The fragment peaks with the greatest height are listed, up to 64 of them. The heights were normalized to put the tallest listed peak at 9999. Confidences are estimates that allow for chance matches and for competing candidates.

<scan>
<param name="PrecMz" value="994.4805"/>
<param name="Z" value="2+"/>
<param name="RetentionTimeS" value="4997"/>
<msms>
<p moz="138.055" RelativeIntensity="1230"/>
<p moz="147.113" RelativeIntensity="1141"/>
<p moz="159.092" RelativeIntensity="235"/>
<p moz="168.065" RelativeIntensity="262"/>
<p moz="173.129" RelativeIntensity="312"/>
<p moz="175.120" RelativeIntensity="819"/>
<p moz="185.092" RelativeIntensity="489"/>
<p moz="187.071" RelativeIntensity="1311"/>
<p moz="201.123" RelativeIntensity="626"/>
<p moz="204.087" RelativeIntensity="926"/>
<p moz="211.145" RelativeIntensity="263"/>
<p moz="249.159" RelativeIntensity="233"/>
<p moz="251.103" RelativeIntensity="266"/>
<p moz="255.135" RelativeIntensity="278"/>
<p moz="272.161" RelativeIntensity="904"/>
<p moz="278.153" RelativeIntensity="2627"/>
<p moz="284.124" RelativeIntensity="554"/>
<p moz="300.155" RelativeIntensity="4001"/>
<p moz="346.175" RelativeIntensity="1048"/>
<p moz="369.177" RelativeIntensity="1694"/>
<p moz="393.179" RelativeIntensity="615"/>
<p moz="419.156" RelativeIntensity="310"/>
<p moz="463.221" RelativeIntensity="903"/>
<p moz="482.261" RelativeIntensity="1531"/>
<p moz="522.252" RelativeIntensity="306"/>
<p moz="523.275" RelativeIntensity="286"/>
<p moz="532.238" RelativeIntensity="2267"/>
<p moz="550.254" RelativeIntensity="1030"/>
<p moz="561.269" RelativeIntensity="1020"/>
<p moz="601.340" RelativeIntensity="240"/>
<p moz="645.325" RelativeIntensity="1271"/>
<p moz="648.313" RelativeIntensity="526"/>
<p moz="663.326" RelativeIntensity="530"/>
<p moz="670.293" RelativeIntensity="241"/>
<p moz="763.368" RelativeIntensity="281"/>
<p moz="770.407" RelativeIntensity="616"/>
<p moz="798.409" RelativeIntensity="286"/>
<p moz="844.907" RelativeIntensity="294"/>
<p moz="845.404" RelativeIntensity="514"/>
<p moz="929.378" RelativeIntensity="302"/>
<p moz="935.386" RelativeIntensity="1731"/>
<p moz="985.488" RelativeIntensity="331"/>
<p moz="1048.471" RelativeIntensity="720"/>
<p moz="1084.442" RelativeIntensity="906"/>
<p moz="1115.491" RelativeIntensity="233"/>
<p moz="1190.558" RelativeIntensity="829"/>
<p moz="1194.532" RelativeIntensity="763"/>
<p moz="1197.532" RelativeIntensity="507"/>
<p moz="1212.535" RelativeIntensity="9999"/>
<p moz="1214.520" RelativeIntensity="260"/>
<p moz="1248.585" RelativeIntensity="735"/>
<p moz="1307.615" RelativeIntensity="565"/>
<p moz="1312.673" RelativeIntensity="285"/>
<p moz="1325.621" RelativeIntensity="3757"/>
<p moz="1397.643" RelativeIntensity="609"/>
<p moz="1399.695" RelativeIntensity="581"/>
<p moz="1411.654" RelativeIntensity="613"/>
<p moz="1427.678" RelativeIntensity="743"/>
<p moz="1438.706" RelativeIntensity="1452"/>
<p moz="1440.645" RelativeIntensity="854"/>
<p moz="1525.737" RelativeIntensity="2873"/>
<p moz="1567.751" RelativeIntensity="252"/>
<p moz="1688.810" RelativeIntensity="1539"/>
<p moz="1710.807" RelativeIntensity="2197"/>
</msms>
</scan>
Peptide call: no reliable match

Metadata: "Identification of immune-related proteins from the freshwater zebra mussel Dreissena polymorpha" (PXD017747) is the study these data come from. The sample was sourced from Dreissena polymorpha. The digestion used trypsin. The experiment used Q Exactive HF as its mass spectrometer.